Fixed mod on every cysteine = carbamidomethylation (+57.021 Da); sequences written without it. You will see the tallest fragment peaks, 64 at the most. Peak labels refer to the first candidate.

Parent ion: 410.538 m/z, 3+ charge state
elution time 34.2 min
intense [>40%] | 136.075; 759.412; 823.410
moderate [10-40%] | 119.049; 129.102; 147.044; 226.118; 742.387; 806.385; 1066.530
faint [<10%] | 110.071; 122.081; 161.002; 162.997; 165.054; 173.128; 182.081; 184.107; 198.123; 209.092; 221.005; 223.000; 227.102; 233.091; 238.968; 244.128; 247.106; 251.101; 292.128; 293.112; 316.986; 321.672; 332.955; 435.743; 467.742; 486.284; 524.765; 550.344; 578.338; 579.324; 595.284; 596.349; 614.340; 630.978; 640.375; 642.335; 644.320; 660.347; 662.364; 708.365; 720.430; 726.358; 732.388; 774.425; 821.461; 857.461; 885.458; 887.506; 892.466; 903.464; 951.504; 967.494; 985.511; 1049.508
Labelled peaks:
182.081: y1+
579.324: y4+
726.358: y5+
823.410: y6+
951.504: y7+
1066.530: y8+
524.765: b8++
292.128: y2-H2O+
293.112: y2-NH3+
662.364: y5-CH4SO+
759.412: y6-CH4SO+
806.385: y6-NH3+
887.506: y7-CH4SO+
467.742: y7-NH3++
1049.508: y8-NH3+
251.101: a2+
244.128: internal DK
642.335: internal PM[Oxidation]RIQ
136.075: immonium Y
Leading candidate: YDKPM[Oxidation]RIQY
Probability: 99%
Other possibilities: nothing close
Molecular formula: C55H84N14O16S
Calculated monoisotopic mass: 1228.5910 Da
Matched intensity: 62%
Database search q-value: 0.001
Protein match: U1 small nuclear ribonucleoprotein A (SNRPA, P09012)
Position in protein: 78-86
Precursor neutral mass: 1228.592 Da

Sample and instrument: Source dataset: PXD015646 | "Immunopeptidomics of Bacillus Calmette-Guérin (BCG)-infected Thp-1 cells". The study looks for mycobacterial peptides presented by HLA molecules on THP-1 macrophages infected with BCG, to find new tuberculosis vaccine antigens. HLA class I (W6/32) peptides were eluted from infected cells under several conditions (live or heat-killed BCG, with or without IFN-gamma plus anti-IL10, harvested at 1 or 7 days). Each sample was split into two HPLC fraction pools. The sample: organism: Homo sapiens infected with Mycobacterium bovis BCG; strain: THP-1; material: macrophage-like cells (PMA-differentiated); treatment: infection with BCG-GFP; extract: HLA class I-bound peptides (W6/32 immunoprecipitation); fraction: pooled odd HPLC fractions. The experiment did not involve protease digestion of the sample. Analysis was carried out on Orbitrap Fusion Lumos.